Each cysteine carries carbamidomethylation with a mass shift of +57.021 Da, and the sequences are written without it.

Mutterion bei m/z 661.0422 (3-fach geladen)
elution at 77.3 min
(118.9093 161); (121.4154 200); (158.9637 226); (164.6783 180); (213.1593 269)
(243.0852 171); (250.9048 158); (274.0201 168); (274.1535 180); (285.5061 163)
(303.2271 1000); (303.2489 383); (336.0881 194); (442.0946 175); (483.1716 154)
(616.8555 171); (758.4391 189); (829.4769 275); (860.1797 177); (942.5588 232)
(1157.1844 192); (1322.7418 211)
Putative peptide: VLWLDQNVAIAVDQIVGK
Posterior probability: 90%
Lower-ranked matches: none
Mods: none | Calculated monoisotopic mass: 1980.1044 Da | Bond coverage: 5 of 17 | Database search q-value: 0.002 | Protein's organism: Synechocystis sp.
Explained peaks: y7 (758.44), y8 (829.48), y9 (942.56), b2 (213.16), b12 (1322.74)

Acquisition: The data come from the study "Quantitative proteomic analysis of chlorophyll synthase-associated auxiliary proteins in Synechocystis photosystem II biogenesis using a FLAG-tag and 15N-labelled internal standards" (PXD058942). This sample is of Synechocystis sp. PCC 6803 origin. The study examines how chlorophyll synthase (ChlG) associates with Ycf39 and the high-light-inducible proteins HliC and HliD during photosystem II biogenesis in Synechocystis. FLAG-tagged ChlG complexes were pulled down from thylakoid membranes and quantified by mass spectrometry against 15N-labelled artificial protein standards. The deposited runs are two replicate pulldowns from the HliC knock-out strain after a shift to high light. Thylakoid membranes solubilized with dodecyl-maltoside and glycol-diosgenin; anti-FLAG immunoaffinity purification of FLAG-ChlG; eluate spiked with 15N-labelled concatenated peptide standard; Lys-C/trypsin digestion; LC-MS/MS on Q Exactive HF. Experimental condition: strain: FLAG-ChlG/ΔchlG/ΔhliC; genotype: FLAG-tagged ChlG, chlG deletion, hliC knockout; material: thylakoid membranes; treatment: high light (300 µmol photons m-2 s-1); time: 2 h high light; medium: BG11; extract: anti-FLAG pulldown of FLAG-ChlG complexes. Enzymatic digestion was performed using trypsin. For these measurements the instrument was Q Exactive HF.